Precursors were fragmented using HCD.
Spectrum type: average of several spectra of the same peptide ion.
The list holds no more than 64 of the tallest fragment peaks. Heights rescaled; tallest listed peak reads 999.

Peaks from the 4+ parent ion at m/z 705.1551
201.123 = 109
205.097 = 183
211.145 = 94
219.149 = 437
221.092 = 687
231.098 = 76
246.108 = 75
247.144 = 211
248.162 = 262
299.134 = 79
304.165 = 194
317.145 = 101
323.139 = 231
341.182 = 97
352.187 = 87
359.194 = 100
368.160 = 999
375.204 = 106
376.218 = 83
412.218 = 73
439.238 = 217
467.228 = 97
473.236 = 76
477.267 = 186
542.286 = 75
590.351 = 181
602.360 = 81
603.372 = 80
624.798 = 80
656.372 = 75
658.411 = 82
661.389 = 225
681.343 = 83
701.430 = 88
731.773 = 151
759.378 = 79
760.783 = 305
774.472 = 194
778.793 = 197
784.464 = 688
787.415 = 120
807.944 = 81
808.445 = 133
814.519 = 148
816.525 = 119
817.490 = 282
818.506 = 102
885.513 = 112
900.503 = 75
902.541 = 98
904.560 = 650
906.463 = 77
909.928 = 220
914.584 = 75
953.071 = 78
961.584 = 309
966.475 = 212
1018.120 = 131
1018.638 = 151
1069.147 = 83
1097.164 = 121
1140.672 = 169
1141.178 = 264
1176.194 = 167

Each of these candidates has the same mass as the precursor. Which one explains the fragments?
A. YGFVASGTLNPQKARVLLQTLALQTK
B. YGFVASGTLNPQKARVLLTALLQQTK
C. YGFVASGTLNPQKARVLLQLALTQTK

Option: C; peptide: YGFVASGTLNPQKARVLLQLALTQTK.

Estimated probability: 99%
Ion assignments: 248.162 is y2, 376.218 is y3, 477.267 is y4, 590.351 is y5, 661.389 is y6, 774.472 is y7, 902.541 is y8, 904.560 is y16^2, 603.372 is y16^3, 961.584 is y17^2, 1018.120 is y18^2, 1097.164 is y20^2, 731.773 is y20^3, 1140.672 is y21^2, 760.783 is y21^3, 1176.194 is y22^2, 784.464 is y22^3, 817.490 is y23^3, 885.513 is y25^3, 221.092 is b2, 368.160 is b3, 467.228 is b4, 359.194 is y3-NH3, 953.071 is y17-NH3^2, 787.415 is b15-NH3^2, 439.238 is a4, 205.097 is int. GF, 219.149 is int. FV-CO, 246.108 is int. SGT, 247.144 is int. FV, 304.165 is int. GFV, 317.145 is int. ASGT, 375.204 is int. GFVA, 1018.638 is y18^2 isotope, 1141.178 is y21^2 isotope